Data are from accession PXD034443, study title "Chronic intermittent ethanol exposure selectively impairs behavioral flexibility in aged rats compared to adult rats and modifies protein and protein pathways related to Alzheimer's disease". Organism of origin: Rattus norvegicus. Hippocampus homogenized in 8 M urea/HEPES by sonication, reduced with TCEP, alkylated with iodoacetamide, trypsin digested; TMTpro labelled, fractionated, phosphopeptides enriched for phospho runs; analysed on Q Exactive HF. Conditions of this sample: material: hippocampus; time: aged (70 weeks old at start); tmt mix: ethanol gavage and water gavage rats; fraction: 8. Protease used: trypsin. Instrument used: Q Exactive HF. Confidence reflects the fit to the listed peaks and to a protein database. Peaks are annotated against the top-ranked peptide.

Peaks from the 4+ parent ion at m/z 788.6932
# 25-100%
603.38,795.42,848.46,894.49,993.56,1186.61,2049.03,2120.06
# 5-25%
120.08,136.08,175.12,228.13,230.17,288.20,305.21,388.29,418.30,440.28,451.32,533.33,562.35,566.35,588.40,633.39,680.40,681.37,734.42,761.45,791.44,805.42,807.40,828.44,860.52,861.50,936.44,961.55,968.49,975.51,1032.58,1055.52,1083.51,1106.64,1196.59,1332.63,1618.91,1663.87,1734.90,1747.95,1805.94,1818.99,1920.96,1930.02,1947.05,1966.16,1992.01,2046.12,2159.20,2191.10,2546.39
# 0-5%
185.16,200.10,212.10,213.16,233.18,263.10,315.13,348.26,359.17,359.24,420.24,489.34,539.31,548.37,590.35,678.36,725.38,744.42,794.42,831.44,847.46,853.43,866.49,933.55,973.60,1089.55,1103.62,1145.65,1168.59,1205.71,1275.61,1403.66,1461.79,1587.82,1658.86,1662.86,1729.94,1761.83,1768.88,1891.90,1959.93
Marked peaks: immonium F 120.08 | int VI-CO 185.16 | int QA 200.10 | int PN 212.10 | int VI 213.16 | int VQ 228.13 | int FD 263.10 | tag ion 305.21 | int PNF 359.17 | b1 420.24 | y1 451.32 | b2 533.33 | int EK(+304.21) 562.35 | y2 566.35 | int AEK(+304.21) 633.39 | b3 680.40 | y3 681.37 | int QAEK(+304.21) 761.45 | b4 795.42 | y4 828.44 | a5 866.49 | b5 894.49 | y5 975.51 | b6 993.56 | y6 1089.55 | b7 1106.64 | y7-H2O 1168.59 | y7 1186.61 | b8 1205.71 | y8 1618.91 | y9-H2O 1729.94 | y9 1747.95 | y10 1818.99 | y11-NH3 1930.02 | y11 1947.05 | b12 1966.16 | y12 2046.12 | y13 2159.20
Interpretation: (+304.21)-DLFDVVIVQAEK(+304.21)PNFFN(+0.98)DK(+304.21)
Probability: 99%
Modifications: a TMTpro tag on the N-terminus, a TMTpro tag on K12, deamidation on N17 and a TMTpro tag on K19; Elemental formula: C128[13C]21H230N26[15N]6O41; Precursor error: +0.4 ppm; Matched intensity: 50%; Neutral mass: 3150.744 Da